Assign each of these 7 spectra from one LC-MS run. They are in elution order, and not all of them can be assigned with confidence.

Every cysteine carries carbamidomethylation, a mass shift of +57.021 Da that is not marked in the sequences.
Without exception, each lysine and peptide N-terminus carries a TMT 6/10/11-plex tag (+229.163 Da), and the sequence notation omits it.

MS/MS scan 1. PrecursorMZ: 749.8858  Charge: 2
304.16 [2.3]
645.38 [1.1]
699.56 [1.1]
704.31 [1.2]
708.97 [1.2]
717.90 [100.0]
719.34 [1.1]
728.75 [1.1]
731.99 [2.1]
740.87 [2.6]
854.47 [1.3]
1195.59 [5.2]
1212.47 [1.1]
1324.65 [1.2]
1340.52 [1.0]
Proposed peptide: GGGPM[+15.9949]GPGSGPNLR, probability 0.60
Identified fragments: 645.38 [b5] | 740.87 [parent-H2O^2] | 1195.59 [y13-NH3] | 1324.65 [b13]

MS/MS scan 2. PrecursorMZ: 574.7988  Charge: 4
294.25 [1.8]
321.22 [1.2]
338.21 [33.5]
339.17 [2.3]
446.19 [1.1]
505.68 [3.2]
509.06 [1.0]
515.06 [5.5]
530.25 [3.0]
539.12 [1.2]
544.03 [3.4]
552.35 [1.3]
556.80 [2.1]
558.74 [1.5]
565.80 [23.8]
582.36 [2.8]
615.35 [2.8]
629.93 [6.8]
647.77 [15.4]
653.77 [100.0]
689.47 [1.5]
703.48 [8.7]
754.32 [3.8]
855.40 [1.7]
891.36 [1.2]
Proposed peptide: KPSTSGQNFHSDVDYR, probability 0.99
Elemental formula: C94[13C]8H156N26[15N]2O32; Monoisotopic mass: 2295.1650 Da; Mass error: +0.5 ppm; Explained intensity: 78%; Backbone bonds with an ion: 6 of 15
Identified fragments: 338.21 [y2] | 515.06 [b10^3] | 544.03 [b11^3] | 582.36 [b12^3] | 629.93 [b8^2] | 647.77 [b14-H2O^3] | 653.77 [b14^3] | 703.48 [b9^2] | 754.32 [y6]

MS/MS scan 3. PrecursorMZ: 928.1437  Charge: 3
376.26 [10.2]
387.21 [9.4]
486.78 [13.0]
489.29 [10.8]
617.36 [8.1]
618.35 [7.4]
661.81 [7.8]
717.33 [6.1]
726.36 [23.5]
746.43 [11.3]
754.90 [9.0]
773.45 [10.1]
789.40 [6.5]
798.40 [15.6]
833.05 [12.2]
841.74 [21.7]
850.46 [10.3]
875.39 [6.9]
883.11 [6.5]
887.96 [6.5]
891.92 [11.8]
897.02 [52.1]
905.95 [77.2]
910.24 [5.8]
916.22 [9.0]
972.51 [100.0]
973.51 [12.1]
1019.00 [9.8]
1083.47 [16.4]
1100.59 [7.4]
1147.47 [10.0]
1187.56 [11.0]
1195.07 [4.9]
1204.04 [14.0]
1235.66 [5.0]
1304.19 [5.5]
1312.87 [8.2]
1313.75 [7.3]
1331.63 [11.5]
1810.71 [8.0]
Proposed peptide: KADSCTNSEGSSQPEEQLK, probability 0.99
Elemental formula: C106[13C]12H195N28[15N]3O43S; Monoisotopic mass: 2781.4059 Da; Mass error: +1.2 ppm; Explained intensity: 87%; Backbone bonds with an ion: 13 of 18
Identified fragments: 376.26 [y1] | 387.21 [b3^2] | 486.78 [y6^2] | 489.29 [y2] | 617.36 [y3] | 661.81 [b8^2] | 717.33 [b9-H2O^2] | 726.36 [b9^2] | 746.43 [y4] | 754.90 [b10^2] | 773.45 [b3] | 789.40 [b11-H2O^2] | 798.40 [b11^2] | 833.05 [b12-H2O^2] | 841.74 [b12^2] | 875.39 [y5] | 897.02 [b13-H2O^2] | 905.95 [b13^2] | 972.51 [y6] | 973.51 [y6 13C] | 1019.00 [b15^2] | 1083.47 [b16^2] | 1100.59 [y7] | 1147.47 [b17^2] | 1187.56 [y8] | 1195.07 [b18-H2O^2] | 1204.04 [b18^2] | 1235.66 [b7] | 1331.63 [y10] | 1810.71 [b13]

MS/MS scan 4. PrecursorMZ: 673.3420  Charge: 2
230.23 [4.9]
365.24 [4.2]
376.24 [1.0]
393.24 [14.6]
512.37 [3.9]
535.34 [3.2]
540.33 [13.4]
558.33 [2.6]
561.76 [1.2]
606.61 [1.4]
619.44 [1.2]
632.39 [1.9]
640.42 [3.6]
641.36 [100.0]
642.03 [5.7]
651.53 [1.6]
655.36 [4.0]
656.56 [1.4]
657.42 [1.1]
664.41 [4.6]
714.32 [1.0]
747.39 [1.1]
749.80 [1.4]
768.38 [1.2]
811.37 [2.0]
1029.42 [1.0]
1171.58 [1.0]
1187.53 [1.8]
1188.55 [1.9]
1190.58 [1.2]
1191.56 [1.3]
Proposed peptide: SFAPGM[+15.9949]STFR, probability 0.90
Elemental formula: C57[13C]4H93N14[15N]O17S; Monoisotopic mass: 1344.6699 Da; Mass error: -0.3 ppm; Explained intensity: 8%; Backbone bonds with an ion: 2 of 9
Identified fragments: 535.34 [b3] | 640.42 [y5-NH3] | 664.41 [parent-H2O^2] | 811.37 [y7] | 1171.58 [b9]

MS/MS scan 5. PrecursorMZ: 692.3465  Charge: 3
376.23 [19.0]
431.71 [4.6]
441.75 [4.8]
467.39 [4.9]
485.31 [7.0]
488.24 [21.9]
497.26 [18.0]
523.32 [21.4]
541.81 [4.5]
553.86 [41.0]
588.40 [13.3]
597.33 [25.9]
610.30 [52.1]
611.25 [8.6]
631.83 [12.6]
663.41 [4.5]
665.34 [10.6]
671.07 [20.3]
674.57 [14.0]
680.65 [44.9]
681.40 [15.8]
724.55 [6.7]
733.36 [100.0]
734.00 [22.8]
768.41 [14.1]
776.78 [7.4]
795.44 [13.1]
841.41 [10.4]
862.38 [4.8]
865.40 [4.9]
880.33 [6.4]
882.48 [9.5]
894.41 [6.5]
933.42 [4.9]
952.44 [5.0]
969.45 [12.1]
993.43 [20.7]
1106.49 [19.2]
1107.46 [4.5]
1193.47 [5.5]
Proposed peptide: ECMETLLSSNASM[+15.9949]K, probability 0.99
Elemental formula: C79[13C]8H149N19[15N]2O30S3; Monoisotopic mass: 2074.0150 Da; Mass error: +1.3 ppm; Explained intensity: 74%; Backbone bonds with an ion: 9 of 13
Identified fragments: 376.23 [y1] | 441.75 [y6^2] | 485.31 [y7^2] | 497.26 [b6^2] | 523.32 [y2] | 541.81 [y8^2] | 553.86 [b7^2] | 588.40 [b8-H2O^2] | 597.33 [b8^2] | 610.30 [y3] | 611.25 [y3 13C] | 631.83 [b9-H2O^2] | 663.41 [y4-H2O] | 681.40 [y4] | 724.55 [b11-H2O^2] | 733.36 [b11^2] | 776.78 [b12^2] | 795.44 [y5] | 841.41 [b13-H2O^2] | 862.38 [b5-H2O] | 865.40 [y6-NH3] | 880.33 [b5] | 882.48 [y6] | 952.44 [y7-NH3] | 969.45 [y7] | 993.43 [b6] | 1106.49 [b7] | 1107.46 [b7 13C] | 1193.47 [b8]

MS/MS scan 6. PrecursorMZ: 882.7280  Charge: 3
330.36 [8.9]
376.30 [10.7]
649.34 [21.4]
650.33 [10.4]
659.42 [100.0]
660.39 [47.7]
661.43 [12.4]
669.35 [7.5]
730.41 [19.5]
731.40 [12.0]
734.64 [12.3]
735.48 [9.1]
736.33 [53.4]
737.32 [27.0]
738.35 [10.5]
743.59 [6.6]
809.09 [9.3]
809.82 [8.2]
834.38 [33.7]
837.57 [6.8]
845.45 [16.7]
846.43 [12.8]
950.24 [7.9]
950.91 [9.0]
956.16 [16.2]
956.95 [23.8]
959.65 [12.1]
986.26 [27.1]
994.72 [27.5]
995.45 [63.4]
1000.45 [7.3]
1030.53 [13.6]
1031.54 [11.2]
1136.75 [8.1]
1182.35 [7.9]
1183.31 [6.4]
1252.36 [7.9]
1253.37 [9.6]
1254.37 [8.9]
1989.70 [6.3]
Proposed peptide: TCSASPGCCGSMMGQDAPWK, probability 0.90
Elemental formula: C102[13C]8H174N28[15N]2O35S5; Monoisotopic mass: 2645.1571 Da; Mass error: +1.9 ppm; Explained intensity: 58%; Backbone bonds with an ion: 9 of 19
Identified fragments: 330.36 [y3^2] | 376.30 [y1] | 649.34 [b4] | 650.33 [b4 13C] | 659.42 [y3] | 660.39 [y3 13C] | 730.41 [y4] | 731.40 [y4 13C] | 736.33 [b5] | 737.32 [b5 13C] | 743.59 [b12^2] | 809.09 [b13^2] | 837.57 [b14^2] | 845.45 [y5] | 956.16 [y15^2] | 994.72 [b17^2] | 1030.53 [y7] | 1031.54 [y7 13C] | 1182.35 [a9]

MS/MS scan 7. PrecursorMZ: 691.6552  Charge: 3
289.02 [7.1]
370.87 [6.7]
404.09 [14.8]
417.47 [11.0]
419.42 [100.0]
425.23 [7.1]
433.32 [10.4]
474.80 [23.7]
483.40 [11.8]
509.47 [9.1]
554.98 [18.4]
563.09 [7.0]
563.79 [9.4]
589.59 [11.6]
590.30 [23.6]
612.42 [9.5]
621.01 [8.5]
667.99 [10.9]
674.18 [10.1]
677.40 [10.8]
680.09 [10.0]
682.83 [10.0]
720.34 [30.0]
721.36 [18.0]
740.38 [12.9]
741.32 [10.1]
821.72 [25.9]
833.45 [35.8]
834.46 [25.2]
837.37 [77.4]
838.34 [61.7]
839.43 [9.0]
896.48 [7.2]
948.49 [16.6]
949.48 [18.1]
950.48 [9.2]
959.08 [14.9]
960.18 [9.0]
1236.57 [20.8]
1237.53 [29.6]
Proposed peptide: MDLMIDCQPPAM[+15.9949]SYR, probability 0.99
Elemental formula: C84[13C]4H142N21[15N]O27S4; Monoisotopic mass: 2071.9402 Da; Mass error: +1.7 ppm; Explained intensity: 51%; Backbone bonds with an ion: 7 of 14
Identified fragments: 370.87 [y6^2] | 417.47 [b5^2] | 419.42 [y7^2] | 425.23 [y3] | 483.40 [y8^2] | 554.98 [b7^2] | 563.09 [y9^2] | 621.01 [y10^2] | 677.40 [y11^2] | 720.34 [b4] | 721.36 [b4 13C] | 740.38 [y6] | 833.45 [b5] | 837.37 [y7] | 948.49 [b6] | 1236.57 [b8]

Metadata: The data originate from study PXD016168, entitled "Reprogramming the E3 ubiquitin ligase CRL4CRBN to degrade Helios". The biological material was derived from Homo sapiens. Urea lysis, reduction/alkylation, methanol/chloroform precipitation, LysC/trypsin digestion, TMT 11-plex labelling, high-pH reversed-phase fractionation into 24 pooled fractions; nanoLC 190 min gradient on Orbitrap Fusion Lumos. Sample details: run type: fraction series; strain: Jurkat; material: cells; health: T-cell acute lymphoblastic leukemia cell line; time: 4 hours; tmt channels: vehicle (DMSO) x3, ALV1 1 µM, ALV2 1 µM; fraction: 1. The digest was prepared with trypsin. MS instrument: Orbitrap Fusion Lumos | fragmentation: CID. Expect fragment mass errors of up to 0.5 m/z.